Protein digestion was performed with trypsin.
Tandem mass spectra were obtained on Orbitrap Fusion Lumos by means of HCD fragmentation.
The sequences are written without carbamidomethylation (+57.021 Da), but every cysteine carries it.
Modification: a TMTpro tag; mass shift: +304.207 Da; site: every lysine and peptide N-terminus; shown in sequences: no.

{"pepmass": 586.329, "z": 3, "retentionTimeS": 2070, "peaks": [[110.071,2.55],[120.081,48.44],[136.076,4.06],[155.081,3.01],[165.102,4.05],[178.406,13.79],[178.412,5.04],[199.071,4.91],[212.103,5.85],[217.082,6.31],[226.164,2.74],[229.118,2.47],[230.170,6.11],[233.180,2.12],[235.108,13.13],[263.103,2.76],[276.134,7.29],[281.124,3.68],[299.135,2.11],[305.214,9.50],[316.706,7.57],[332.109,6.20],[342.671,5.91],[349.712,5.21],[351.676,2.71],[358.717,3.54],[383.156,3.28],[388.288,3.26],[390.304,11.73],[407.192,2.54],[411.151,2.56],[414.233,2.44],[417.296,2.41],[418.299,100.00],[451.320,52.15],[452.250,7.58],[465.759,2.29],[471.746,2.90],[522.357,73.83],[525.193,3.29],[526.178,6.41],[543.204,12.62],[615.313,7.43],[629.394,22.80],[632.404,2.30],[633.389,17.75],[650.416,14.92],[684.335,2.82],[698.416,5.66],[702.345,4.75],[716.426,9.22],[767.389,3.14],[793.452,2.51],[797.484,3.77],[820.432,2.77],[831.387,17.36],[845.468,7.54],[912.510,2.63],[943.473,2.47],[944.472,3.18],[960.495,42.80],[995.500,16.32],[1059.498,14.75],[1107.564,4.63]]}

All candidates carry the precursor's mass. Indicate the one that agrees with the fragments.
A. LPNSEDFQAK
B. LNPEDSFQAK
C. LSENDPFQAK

A. Number of matched b and y ions: 12 for A, 9 for B and 8 for C.

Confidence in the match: confident, 99%
Marked peaks: imm. F at 120.081 | int SE-H2O at 199.071 | int PN at 212.103 | int SE at 217.082 | y1^2 at 226.164 | int DF-CO at 235.108 | int DF at 263.103 | int FQ at 276.134 | int PNS-H2O at 281.124 | int PNS at 299.135 | intact tag at 305.214 | int SED at 332.109 | a1 at 390.304 | b1 at 418.299 | y1 at 451.320 | y2 at 522.357 | int PNSED at 543.204 | b3 at 629.394 | y3-H2O at 632.404 | y3-NH3 at 633.389 | y3 at 650.416 | b4-H2O at 698.416 | b4 at 716.426 | y4 at 797.484 | b5 at 845.468 | y5 at 912.510 | b6-NH3 at 943.473 | b6 at 960.495 | b7 at 1107.564